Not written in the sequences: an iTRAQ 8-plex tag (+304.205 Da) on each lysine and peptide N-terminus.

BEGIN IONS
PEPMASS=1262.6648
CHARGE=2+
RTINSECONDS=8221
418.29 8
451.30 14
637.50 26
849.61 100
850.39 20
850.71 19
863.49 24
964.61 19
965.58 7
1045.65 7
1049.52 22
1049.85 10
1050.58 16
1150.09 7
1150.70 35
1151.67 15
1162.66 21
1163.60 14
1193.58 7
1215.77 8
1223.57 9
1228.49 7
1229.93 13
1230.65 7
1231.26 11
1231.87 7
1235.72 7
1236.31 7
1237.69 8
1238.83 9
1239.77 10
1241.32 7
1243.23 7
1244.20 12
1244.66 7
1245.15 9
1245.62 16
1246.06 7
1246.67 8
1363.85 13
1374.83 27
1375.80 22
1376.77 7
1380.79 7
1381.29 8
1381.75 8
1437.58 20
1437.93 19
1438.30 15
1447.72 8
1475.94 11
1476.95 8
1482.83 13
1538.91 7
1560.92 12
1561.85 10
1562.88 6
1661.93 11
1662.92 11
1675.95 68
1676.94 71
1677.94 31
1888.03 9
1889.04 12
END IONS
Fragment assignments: 451.30 -> y1 +K; 637.50 -> y3 +SV; 849.61 -> y5 +PD; 964.61 -> y6 +D; 1150.70 -> y7 +W; 1475.94 -> y10 +LVI; 1661.93 -> y12 +AD; 418.29 -> b1 +I; 863.49 -> b6; 1049.52 -> b8 +AD; 1162.66 -> b9 +L; 1374.83 -> b11 +VI; 1560.92 -> b12 +W; 1675.95 -> b13 +D; 1888.03 -> b15 +PD; 1244.66 -> b10-17; 965.58 -> y6 M+1; 1151.67 -> y7 M+1; 1163.60 -> b9 M+1; 1375.80 -> b11 M+1; 1476.95 -> y10 M+1; 1561.85 -> b12 M+1; 1662.92 -> y12 M+1; 1676.94 -> b13 M+1; 1889.04 -> b15 M+1
Peptide: ISVGSDADLVIWDPDSVK, 99%
PTMs: only the fixed ones | Formula: C99[13C]14H182N26[15N]2O36 | Theoretical neutral mass: 2523.3682 Da | Precursor mass error: -21.0 ppm | Intensity explained: 58% | Cleavages seen: 9 of 17 | Protein match: Dihydropyrimidinase-related protein 2 (Dpysl2, O08553) | Location: 401-418 | Protein's organism: Mus musculus | Order not shown by the fragments: S2-D6, A7-D8, V10-I11, P14-D15, S16-V17

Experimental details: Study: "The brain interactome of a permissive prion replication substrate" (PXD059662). In terms of species, the sample is from Mus musculus. The sample: material: brain; treatment: in vivo formaldehyde crosslinking (transcardiac perfusion); extract: anti-PrP immunoprecipitation eluate (HuM-D18 Fab), tryptic peptides. Protease: trypsin. These are CID spectra acquired on Orbitrap Fusion. The fragment scans are low resolution (about ±0.5 m/z).